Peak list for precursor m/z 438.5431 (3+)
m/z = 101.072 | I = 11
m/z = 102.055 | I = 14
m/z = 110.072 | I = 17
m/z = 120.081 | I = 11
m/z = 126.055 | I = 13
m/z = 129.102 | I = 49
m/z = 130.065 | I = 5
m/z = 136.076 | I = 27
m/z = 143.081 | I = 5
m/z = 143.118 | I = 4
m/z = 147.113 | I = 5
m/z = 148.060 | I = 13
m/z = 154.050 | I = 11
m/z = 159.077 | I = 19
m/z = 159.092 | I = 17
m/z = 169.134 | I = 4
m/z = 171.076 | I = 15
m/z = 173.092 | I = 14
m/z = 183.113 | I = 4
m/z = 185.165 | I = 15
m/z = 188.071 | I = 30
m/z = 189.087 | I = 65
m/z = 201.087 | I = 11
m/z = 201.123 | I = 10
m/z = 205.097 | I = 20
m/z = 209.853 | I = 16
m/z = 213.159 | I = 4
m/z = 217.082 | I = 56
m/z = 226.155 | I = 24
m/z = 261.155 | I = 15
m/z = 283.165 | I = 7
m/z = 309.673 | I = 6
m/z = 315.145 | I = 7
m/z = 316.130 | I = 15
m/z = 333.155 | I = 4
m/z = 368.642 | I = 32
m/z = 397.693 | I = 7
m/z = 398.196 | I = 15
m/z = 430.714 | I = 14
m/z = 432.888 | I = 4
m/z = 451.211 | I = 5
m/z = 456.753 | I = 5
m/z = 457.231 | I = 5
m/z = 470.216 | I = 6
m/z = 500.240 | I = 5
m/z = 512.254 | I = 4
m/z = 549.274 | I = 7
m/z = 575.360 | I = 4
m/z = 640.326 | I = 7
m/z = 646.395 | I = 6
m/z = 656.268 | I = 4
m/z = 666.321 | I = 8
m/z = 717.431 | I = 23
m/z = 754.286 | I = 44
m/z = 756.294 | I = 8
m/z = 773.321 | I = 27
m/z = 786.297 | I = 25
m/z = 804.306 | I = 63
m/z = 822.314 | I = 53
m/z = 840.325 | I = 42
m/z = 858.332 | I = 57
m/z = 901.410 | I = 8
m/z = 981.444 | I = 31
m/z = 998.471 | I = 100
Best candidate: SEVPKDSTHQW
Confidence: 99%
Other possibilities: n/a
PTMs: none | Chemical formula: C57H84N16O20 | Intensity explained: 33% | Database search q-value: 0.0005 | Source protein: Cyclic AMP-responsive element-binding protein 3 (CREB3, O43889) | Residues: 284-294 | Taxon: Homo sapiens
Interpreted peaks:
y8	998.471
a2	189.087
b2	217.082
y6	773.321
y1	205.097
immonium W	159.092
immonium H	110.072
y2-NH3	316.130
immonium E	102.055
immonium Q	101.072
y7	901.410
internal PKDSTH	666.321
y6-NH3	756.294
y2-H2O	315.145
y9++	549.274
y3	470.216
y7++	451.211
y2	333.155

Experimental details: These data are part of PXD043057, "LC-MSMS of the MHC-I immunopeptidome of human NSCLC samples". Source species: Homo sapiens. Sample conditions: material: lung tumor tissue; clinical group: non-small cell lung carcinoma; extract: MHC class I immunoprecipitation (W6/32), eluted peptides. Digestion: none; peptides measured without protease treatment. Instrument used: orbitrap.